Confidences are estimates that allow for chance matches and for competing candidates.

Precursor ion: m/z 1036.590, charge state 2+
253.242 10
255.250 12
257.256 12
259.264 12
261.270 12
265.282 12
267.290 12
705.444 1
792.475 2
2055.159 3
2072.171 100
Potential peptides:
1. (tmtpro)-SSLLSPMSVNAVMK(tmtpro) - 0.60
2. another sequence or form - 0.40
Peak labels: 705.444 [b4] | 792.475 [b5] | 2072.171 [parent]

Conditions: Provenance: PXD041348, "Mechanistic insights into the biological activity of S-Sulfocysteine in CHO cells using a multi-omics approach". The sample material stems from Cricetulus griseus. The sample: run type: fraction series; strain: CHO-K1 GS; material: cells; extract: tryptic peptides, high pH reversed-phase fraction; fraction: fraction 4. The enzyme used for digestion was trypsin. The mass spectrometer was timsTOF Pro.